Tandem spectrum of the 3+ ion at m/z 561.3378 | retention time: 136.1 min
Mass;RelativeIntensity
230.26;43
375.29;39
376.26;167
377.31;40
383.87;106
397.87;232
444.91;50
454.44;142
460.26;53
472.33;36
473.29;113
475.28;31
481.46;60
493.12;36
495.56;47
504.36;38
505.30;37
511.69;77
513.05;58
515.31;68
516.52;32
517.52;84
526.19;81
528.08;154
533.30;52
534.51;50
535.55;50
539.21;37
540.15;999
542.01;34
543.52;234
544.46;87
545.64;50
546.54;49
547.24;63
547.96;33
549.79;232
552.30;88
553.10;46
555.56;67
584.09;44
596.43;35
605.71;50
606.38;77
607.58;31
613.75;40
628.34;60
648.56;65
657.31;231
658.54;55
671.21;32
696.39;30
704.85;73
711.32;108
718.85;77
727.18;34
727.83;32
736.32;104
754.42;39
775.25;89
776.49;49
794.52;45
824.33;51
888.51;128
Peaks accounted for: 515.31 (y4); 628.34 (y5); 775.25 (y6); 888.51 (y7); 657.31 (b4); 794.52 (b5); 397.87 (b5(2+)); 454.44 (b6(2+)); 528.08 (b7(2+)); 526.19 (b3-18)
Candidate sequences:
* (tmt)-VTNLHLM(ox)LQLVR [confident, 99%]
Elemental formula: C72[13C]4H133N20[15N]O19S
Calculated monoisotopic mass: 1680.9912 Da
Mass error: +0.2 ppm
Share of listed intensity explained: 22%
Bond coverage: 5 of 11
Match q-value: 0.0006
Species: Homo sapiens
Residues the ladder does not order: V1-L4, Q9-R12

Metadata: Derived from Homo sapiens. Conditions of this sample: run type: fraction series; material: hiPSC-derived pancreatic endocrine cells and adult pancreatic islets (mixed in TMT pool); extract: basic pH reversed-phase peptide fraction. Proteins were subjected to digestion with trypsin. Fragmentation was carried out by CID, with Orbitrap Fusion as the instrument. Fragments were measured at unit resolution, so match them within 0.5 m/z.